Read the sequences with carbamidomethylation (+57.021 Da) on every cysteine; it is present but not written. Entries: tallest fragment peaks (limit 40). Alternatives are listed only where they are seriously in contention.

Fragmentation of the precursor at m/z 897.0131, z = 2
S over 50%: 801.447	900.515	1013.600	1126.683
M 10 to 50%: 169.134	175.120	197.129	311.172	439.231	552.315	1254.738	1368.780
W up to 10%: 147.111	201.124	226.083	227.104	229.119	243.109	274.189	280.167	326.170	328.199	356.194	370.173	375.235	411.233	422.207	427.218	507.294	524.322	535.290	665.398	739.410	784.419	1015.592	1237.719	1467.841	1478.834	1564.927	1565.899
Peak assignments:
1013.60	y9
801.45	y7
900.52	y8
1126.68	y10
1368.78	y12
439.23	int. PVNQ
1254.74	y11
311.17	int. PVN
169.13	int. PV-CO
552.32	int. PVNQI
197.13	int. PV
175.12	y1
243.11	int. NQ
356.19	int. NQI
201.12	a2
1237.72	y11-NH3
326.17	b3
784.42	y7-NH3
375.24	y3
274.19	y2
507.29	y9^2+
665.40	int. PVNQII
1467.84	y13
427.22	int. PTVE
229.12	b2
1564.93	y14
Best hit: DIPVNQIIVPTVETVR, 99%
Mods: none; Chemical formula: C80H137N21O25; Precursor mass error: +1.2 ppm; Source protein: AAA+ ATPase domain-containing protein (g.36594, A0A1B6F584); Location: 887-902

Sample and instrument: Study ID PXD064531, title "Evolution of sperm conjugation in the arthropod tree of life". Conditions of this sample: organism: Cuerna striata; material: spermatostyles (pooled from several males); extract: SDS-PAGE gel slice, in-gel tryptic digest; fraction: gel slice 2. The sample was digested using trypsin. Acquisition was done on Orbitrap Fusion Lumos.